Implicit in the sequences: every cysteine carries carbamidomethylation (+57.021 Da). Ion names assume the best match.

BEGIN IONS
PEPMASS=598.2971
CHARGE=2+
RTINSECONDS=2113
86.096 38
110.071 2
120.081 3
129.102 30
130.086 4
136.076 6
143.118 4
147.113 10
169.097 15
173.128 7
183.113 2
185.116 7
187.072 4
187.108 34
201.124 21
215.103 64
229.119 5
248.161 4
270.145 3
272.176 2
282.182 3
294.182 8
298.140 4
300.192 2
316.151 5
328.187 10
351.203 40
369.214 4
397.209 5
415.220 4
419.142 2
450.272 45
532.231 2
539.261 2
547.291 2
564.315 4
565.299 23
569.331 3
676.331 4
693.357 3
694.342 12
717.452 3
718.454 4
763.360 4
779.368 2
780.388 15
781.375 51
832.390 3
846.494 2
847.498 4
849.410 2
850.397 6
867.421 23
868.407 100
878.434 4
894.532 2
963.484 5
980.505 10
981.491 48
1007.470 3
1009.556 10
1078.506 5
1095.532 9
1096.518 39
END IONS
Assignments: 868.407 (y8), 215.103 (b2), 781.375 (y7), 981.491 (y9), 450.272 (y4), 351.203 (y3), 1096.518 (y10), 86.096 (imm L/I), 187.108 (a2), 129.102 (y1-H2O), 565.299 (y5), 201.124 (int LS), 694.342 (y6), 328.187 (b3), 147.113 (y1), 294.182 (y2), 173.128 (int LS-CO), 850.397 (y8-H2O), 229.119 (int DL), 397.209 (b4-H2O), 316.151 (int DLS), 1078.506 (y10-H2O), 963.484 (y9-H2O), 130.086 (y1-NH3), 763.360 (y7-H2O), 298.140 (int DLS-H2O), 676.331 (y6-H2O), 415.220 (b4), 120.081 (imm F), 419.142 (int SSEN[Deamidated]), 183.113 (int LS-H2O), 300.192 (a3)
Match: VDLSSEN[Deamidated]VGFK
Chance of being right: 0.98
Formula: C52H82N12O20 | Precursor error: +2.4 ppm | Share of listed intensity explained: 79% | Measured neutral mass: 1194.580 Da

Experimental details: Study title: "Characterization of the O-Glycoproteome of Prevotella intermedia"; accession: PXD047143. Biological source: Prevotella intermedia ATCC 25611 = DSM 20706. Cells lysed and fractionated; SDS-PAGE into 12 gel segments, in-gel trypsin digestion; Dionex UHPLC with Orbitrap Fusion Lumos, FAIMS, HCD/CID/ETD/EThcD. Conditions of this sample: strain: ATCC 25611. Peptides were produced with trypsin as the protease. The instrument in this experiment was Orbitrap Fusion Lumos.